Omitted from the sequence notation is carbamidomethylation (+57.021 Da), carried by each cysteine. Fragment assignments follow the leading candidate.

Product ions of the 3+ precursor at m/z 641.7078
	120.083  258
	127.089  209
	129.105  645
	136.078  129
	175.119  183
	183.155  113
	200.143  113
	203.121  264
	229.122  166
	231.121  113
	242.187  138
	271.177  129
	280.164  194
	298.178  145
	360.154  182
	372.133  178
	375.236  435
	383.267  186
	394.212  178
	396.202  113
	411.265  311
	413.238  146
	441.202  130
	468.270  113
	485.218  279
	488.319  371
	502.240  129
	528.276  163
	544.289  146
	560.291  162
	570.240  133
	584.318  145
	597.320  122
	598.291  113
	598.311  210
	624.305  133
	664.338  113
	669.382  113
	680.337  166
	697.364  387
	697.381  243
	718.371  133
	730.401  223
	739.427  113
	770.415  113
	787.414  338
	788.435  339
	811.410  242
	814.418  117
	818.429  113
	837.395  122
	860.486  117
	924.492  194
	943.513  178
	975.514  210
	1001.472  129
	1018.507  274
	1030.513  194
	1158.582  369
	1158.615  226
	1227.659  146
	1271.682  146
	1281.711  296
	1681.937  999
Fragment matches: 120.08 = imm(F); 175.12 = y(1); 242.19 = b(2); 280.16 = internal-PTV-H2O; 298.18 = internal-PTV; 383.27 = b(7)^2+; 394.21 = y(7)^2+; 396.20 = y(3)-NH3; 560.29 = y(4); 730.40 = y(6); 787.41 = y(7); 943.51 = y(9); 1158.62 = y(12); 1271.68 = y(13); 1681.94 = y(17)
Putative peptide: LKPTVLIGASGVGGLFTHR (90%)
Mods: none | Formula: C88H147N25O23 | Calculated monoisotopic mass: 1922.1102 Da | Mass error: -4.5 ppm | Explained intensity: 28% | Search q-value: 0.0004 | Measured neutral mass: 1922.102 Da

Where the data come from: The specimen is from Taenia hydatigena. Proteolysis was carried out with trypsin. Recorded on TripleTOF 5600.